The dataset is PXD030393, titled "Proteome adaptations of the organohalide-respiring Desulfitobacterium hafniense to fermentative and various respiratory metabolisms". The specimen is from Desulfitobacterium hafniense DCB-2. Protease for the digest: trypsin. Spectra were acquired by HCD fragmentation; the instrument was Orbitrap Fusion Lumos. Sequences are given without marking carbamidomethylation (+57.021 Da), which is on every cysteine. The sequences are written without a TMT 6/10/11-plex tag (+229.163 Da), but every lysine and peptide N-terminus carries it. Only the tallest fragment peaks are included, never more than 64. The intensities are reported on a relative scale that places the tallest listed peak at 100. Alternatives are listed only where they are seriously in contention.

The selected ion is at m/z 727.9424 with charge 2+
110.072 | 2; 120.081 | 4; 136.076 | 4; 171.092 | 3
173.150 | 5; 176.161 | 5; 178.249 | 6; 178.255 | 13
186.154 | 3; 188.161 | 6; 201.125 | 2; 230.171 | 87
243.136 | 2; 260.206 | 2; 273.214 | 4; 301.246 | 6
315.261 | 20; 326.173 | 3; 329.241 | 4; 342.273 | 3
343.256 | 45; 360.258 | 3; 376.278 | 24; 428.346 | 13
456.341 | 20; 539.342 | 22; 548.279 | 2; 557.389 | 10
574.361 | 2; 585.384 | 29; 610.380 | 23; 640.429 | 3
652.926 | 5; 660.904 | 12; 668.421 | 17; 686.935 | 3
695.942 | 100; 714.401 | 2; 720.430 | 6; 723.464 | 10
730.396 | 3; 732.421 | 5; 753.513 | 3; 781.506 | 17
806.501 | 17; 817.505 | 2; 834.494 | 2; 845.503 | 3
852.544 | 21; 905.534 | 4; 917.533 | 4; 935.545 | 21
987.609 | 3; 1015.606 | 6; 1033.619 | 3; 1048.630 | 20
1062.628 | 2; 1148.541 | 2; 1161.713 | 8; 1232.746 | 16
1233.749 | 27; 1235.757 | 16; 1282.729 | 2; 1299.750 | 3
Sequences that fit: {"LIEM[+15.9949]LAYK": 0.99}
Mods: oxidation on M4; Calculated monoisotopic mass: 1453.8620 Da; Precursor mass error: +5.7 ppm; Intensity explained: 72%; Protein's organism: Desulfitobacterium hafniense; Observed mass: 1453.870 Da; Stretches of unproven order: none
Peak annotations:
immonium Y: 136.076
whole tag: 230.171
a1+: 315.261
b1+: 343.256
y1+: 376.278
a2+: 428.346
b2+: 456.341
y2+: 539.342
a3+: 557.389
b3+: 585.384
y3+: 610.380
b4-CH4SO+: 668.421
p-CH4SO++: 695.942
y4+: 723.464
b4+: 732.421
b5-CH4SO+: 781.506
y5-CH4SO+: 806.501
a5+: 817.505
b5+: 845.503
b6-CH4SO+: 852.544
y6-CH4SO+: 935.545
b7-CH4SO+: 1015.606
y7-CH4SO+: 1048.630